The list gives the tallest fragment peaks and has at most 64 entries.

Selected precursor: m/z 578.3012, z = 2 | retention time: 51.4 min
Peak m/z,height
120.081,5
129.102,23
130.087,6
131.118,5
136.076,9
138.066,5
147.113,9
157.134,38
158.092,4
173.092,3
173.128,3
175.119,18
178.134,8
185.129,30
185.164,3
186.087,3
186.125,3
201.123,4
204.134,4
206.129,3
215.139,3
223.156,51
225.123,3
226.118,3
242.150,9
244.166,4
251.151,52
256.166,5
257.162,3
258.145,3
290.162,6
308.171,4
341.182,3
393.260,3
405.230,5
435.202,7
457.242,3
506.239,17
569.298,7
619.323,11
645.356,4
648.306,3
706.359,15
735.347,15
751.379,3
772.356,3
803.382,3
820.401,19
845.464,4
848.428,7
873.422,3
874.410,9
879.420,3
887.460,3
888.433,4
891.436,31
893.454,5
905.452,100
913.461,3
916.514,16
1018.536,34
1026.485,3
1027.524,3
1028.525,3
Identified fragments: 175.119 [y1+], 405.230 [y3+], 735.347 [y6+], 848.428 [y7+], 905.452 [y8+], 1018.536 [y9+], 251.151 [b2+], 308.171 [b3+], 751.379 [b7+], 158.092 [y1-NH3+], 257.162 [y2-NH3+], 888.433 [y8-NH3+], 290.162 [b3-H2O+], 223.156 [a2+], 569.298 [parent-H2O++], 173.128 [internal IS-CO], 201.123 [internal IS], 258.145 [internal GIS]
Match: HLGISNEMVR
Match confidence: confident, 99%
Modifications: none; Elemental formula: C48H82N16O15S; Mass error: +1.1 ppm; Backbone bonds with an ion: 6 of 9; Protein match: Molybdenum cofactor sulfurase (MOCOS, Q96EN8); Residues: 432-441; Species: Homo sapiens; Residues the ladder does not order: S5-E7, M8-V9

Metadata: In terms of species, the sample is from Homo sapiens. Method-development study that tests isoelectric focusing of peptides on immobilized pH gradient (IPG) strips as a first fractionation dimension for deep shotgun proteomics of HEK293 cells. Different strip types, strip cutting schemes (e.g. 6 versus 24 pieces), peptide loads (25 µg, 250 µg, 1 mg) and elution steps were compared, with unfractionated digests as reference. The sample: run type: fraction series; strain: HEK293; material: cells; dose: 250 µg peptide; fraction: 05. Enzyme: trypsin. Fragmented using HCD.